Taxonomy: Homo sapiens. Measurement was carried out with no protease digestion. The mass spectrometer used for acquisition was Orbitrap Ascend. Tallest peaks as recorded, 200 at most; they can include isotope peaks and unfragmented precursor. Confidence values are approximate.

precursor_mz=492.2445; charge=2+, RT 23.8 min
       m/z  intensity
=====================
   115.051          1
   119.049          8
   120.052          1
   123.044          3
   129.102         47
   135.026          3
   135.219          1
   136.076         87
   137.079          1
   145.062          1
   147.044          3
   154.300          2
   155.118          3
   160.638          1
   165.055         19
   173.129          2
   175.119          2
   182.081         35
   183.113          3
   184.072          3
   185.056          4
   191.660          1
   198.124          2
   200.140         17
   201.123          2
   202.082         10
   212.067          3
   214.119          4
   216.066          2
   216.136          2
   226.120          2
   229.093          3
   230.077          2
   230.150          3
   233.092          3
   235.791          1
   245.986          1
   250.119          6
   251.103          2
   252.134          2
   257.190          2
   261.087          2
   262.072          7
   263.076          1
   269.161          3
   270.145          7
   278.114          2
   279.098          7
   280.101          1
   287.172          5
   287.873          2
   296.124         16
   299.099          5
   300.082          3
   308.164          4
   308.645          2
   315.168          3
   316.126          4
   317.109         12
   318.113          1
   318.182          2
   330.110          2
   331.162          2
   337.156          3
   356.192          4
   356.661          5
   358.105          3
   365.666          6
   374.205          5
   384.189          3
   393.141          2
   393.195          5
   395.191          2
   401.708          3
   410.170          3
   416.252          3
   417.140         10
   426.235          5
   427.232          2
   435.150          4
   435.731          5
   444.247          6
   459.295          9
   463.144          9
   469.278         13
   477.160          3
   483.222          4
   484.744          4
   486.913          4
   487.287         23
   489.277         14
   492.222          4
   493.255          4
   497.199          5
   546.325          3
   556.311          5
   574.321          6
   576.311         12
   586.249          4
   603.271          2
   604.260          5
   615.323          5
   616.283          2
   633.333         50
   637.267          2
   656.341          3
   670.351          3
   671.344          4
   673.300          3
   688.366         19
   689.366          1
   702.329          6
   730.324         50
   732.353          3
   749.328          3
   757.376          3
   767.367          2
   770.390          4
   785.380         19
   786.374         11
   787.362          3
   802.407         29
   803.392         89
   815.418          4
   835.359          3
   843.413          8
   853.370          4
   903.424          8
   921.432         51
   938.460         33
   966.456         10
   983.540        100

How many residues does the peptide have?
9 amino acid residues.

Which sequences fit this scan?
AKSSISNNY
Confidence: 99%

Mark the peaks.
136.076: immonium Y, 137.079: immonium Y iso1, 182.081: y(1), 183.113: b(2)-NH3, 200.140: b(2), 269.161: b(3)-H2O, 270.145: b(3)-NH3, 278.114: y(2)-H2O, 279.098: y(2)-NH3, 280.101: y(2)-NH3 iso1, 287.172: b(3), 296.124: y(2), 315.168: int ISN, 316.126: int SNN, 356.192: b(4)-H2O, 374.205: b(4), 393.141: y(3)-NH3, 393.195: b(8)-NH3 2+, 401.708: b(8) 2+, 410.170: y(3), 416.252: int KSSI, 459.295: a(5), 469.278: b(5)-H2O, 487.287: b(5), 497.199: y(4), 546.325: a(6), 556.311: b(6)-H2O, 574.321: b(6), 670.351: b(7)-H2O, 671.344: b(7)-NH3, 688.366: b(7), 689.366: b(7) iso1, 785.380: b(8)-NH3, 802.407: b(8)

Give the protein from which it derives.
[F-actin]-monooxygenase MICAL2 (MICAL2, O94851), residues 645 to 653.

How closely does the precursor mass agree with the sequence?
Theoretical m/z = 492.2433, thus error = +2.5 ppm.

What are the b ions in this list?
b2, b3, b4, b5, b6, b7 and b8.

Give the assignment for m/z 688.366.
The peak at m/z 688.366 is the ion b(7), which here means the first 7 residues (AKSSISN), charge 1+.